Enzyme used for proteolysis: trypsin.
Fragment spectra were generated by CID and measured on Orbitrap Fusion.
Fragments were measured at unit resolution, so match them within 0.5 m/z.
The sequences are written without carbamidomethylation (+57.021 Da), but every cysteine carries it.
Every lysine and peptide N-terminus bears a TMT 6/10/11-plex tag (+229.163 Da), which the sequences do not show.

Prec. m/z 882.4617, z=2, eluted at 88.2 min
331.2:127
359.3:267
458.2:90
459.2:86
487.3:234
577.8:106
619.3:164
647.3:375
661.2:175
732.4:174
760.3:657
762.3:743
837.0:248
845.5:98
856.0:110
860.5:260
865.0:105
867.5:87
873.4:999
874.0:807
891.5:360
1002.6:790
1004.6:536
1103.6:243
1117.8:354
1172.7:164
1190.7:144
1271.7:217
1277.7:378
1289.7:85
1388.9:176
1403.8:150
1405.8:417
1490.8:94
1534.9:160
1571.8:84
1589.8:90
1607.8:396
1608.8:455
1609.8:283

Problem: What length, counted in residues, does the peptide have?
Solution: It has 13 residues.

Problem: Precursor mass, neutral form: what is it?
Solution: 1762.909 Da, obtained as 2 × (m/z − 1.00728).

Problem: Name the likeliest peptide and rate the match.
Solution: EQCLIETSVNSVR
Confidence: near certain

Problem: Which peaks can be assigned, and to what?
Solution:
a1 or y6 2+ 331.2
b1 359.3
y4-NH3 458.2
b2 487.3
a3 619.3
b3 647.3
y6 661.2
a4 732.4
b4 760.3
y7 762.3
a5 845.5
y8 891.5
b6 1002.6
y9 1004.6
b7 1103.6
y10 1117.8
b8-H2O 1172.7
b8 1190.7
b9-H2O 1271.7
y11 1277.7
b9 1289.7
b10 1403.8
y12 1405.8
b11 1490.8
b12-H2O 1571.8
b12 1589.8

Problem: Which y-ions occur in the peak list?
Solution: y6, y7, y8, y9, y10, y11 and y12.